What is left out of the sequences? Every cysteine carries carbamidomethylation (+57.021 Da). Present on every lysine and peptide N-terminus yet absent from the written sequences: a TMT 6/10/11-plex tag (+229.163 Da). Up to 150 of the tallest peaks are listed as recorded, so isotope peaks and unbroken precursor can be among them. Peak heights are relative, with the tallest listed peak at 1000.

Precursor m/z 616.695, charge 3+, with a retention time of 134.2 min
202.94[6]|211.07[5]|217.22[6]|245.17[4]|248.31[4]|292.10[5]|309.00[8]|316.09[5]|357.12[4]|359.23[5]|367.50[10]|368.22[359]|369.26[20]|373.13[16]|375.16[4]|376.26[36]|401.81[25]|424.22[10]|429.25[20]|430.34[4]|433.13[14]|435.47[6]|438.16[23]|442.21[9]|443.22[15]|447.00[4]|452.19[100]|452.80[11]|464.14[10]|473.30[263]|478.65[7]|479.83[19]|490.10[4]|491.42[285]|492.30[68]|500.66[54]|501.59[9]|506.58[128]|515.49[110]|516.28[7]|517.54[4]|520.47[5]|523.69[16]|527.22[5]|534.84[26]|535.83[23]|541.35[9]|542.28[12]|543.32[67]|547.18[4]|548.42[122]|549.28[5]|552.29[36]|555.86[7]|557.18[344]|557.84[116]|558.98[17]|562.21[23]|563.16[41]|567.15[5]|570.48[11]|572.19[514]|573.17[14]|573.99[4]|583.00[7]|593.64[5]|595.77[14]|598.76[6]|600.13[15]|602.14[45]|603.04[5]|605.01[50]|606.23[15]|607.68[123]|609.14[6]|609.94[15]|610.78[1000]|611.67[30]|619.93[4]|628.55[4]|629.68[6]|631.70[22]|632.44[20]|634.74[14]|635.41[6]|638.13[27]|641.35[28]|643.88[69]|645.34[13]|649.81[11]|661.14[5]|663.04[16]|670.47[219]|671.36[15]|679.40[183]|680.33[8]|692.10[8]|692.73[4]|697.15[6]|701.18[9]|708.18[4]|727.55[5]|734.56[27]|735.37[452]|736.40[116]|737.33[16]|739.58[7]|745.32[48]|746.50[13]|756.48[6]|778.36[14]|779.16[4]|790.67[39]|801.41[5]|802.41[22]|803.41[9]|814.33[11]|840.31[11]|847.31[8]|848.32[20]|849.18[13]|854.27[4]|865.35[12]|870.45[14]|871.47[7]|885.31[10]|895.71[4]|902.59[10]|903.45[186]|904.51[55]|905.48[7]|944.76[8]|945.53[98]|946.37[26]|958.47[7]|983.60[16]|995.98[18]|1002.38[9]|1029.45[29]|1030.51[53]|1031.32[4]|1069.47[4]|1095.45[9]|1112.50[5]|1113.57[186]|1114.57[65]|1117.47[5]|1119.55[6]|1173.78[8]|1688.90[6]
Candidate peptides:
1. AYPAIGTPIPFDK (confidence 0.99)
Elemental formula: C83[13C]8H140N16[15N]2O22
Monoisotopic mass: 1847.0599 Da
Protein match: Collagen alpha-1(X) chain (COL10A1, Q03692)
Position in protein: 561-573
Species: Homo sapiens
Stretches of unproven order: A1-A4, P10-F11
Fragment annotation: y4++ 368.22, y1 376.26, b6++ 401.81, b7++ 452.19, y6++ or y2-H2O 473.30, y2 491.42, y2 13C 492.30, b8++ 500.66, y7-NH3++ 515.49, b9-H2O++ 548.42, y8++ 552.29, b9++ 557.18, parent-H2O+++ 610.78, b4 632.44, b11-H2O++ 670.47, b11++ 679.40, y4 735.37, y4 13C 736.40, b5 745.32, b5 13C 746.50, b6 802.41, b6 13C 803.41, b7 903.45, b7 13C 904.51, y6 945.53, y6 13C 946.37, y7-NH3 1029.45, b9 1113.57, b9 13C 1114.57

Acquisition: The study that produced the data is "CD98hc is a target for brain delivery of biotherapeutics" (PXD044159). This sample is of Homo sapiens origin. The protein sample was treated with trypsin for digestion. Instrument: Orbitrap Fusion, CID. MS2 resolution: low (0.5 m/z tolerance).